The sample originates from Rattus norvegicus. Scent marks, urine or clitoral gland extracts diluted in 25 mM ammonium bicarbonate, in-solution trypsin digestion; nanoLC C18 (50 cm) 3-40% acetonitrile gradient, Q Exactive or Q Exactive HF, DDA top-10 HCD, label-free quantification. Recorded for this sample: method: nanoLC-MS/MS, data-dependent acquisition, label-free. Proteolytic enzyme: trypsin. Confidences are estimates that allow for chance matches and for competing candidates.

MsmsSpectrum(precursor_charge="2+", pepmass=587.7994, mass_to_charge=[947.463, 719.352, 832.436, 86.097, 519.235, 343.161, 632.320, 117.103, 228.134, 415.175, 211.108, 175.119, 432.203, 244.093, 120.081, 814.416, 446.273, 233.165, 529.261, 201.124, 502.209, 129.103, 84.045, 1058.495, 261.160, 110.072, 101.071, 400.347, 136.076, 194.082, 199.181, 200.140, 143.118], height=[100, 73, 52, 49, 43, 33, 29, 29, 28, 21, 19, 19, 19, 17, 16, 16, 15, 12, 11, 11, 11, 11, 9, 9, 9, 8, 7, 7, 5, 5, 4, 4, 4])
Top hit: VQDLSISPC[+57.0215]R
Chance of being right: 99%
Intensity explained: 80%
From protein: Lymphatic vessel endothelial hyaluronan receptor 1 (Lyve1, A0ABK0LFD9)
Location: 56-65
Organism: Rattus norvegicus
Measured neutral mass: 1173.584 Da
Termini: one end was not made by the enzyme
Residues whose order the peaks leave open: V1-Q2, P8-C9
What each peak is: {"84.045": "imm(Q-NH3)", "86.097": "imm(L/I)", "101.071": "imm(Q)", "175.119": "y1", "200.140": "a2", "201.124": "int LS", "211.108": "b2-NH3", "228.134": "b2", "244.093": "int QD", "343.161": "b3", "415.175": "y3-NH3", "432.203": "y3", "502.209": "y4-NH3", "519.235": "y4", "529.261": "y9-H2O^2", "632.320": "y5", "719.352": "y6", "832.436": "y7", "947.463": "y8", "1058.495": "y9-NH3"}